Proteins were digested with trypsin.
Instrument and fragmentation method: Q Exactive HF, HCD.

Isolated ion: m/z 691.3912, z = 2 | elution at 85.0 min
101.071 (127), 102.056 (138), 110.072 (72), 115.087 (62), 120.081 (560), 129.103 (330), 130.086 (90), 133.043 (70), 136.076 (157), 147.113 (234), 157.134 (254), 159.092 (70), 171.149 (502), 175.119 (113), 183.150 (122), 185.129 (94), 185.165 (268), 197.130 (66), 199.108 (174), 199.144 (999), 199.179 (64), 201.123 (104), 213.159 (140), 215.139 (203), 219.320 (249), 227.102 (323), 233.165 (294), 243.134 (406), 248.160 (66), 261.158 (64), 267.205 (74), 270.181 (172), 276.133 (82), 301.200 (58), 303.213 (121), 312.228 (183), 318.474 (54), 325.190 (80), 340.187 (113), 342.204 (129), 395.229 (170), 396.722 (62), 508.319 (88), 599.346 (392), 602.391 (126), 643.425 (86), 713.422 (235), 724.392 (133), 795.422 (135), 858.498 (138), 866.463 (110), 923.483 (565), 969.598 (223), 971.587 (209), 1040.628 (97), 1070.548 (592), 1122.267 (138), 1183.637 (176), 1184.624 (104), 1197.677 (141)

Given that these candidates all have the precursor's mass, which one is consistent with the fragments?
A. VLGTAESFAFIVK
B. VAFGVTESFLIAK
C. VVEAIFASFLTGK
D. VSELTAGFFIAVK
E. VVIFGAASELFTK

VVIFGAASELFTK, candidate E. A count of matched b and y ions gives 3 for A, 1 for B, 3 for C, 1 for D and 11 for E.

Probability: 0.99
Annotated peaks: b2 199.144, y10 1070.548, y9 923.483, immonium F 120.081, a2 171.149, int. EL 243.134, y1-H2O 129.103, int. IF-CO 233.165, int. VI-CO 185.165, y1 147.113, int. EL-CO 215.139, b3 312.228, y11 1183.637, y3 395.229, int. VI 213.159, immonium E 102.056, y7 795.422, y6 724.392, y8 866.463, y1-NH3 130.086, int. FGA 276.133, y2 248.160, int. IF 261.158